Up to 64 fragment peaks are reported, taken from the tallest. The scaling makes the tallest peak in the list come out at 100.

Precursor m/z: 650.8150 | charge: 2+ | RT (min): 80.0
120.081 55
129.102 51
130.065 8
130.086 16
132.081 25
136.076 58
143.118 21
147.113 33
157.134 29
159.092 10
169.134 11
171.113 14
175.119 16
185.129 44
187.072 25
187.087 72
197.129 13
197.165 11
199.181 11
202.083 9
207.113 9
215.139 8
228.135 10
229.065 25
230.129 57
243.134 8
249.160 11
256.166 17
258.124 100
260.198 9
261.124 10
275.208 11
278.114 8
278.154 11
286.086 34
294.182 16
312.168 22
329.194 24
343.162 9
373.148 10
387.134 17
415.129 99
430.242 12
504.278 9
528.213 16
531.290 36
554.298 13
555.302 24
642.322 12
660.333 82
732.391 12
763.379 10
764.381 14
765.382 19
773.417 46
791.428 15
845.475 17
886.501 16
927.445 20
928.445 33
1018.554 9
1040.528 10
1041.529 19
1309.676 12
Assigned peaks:
175.119,y1
329.194,y3
430.242,y4
531.290,y5
660.333,y6
773.417,y7
886.501,y8
229.065,b2
286.086,b3
415.129,b4
528.213,b5
312.168,y3-17
642.322,y6-18
387.134,a4
Assignment: MN[-17.0265]GELIETTPGR
Confidence: 75%

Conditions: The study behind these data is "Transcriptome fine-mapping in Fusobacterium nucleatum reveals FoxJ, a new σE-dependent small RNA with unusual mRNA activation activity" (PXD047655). Sample: Fusobacterium nucleatum subsp. nucleatum ATCC 23726. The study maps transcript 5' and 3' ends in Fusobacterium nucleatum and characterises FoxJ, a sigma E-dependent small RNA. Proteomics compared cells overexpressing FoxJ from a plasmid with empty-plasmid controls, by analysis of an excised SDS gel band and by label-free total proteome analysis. The sample: strain: ATCC 23726; material: cells; genome: NZ_CP028109.1. Proteolysis: trypsin. Instrument: Orbitrap Fusion; fragmentation: HCD.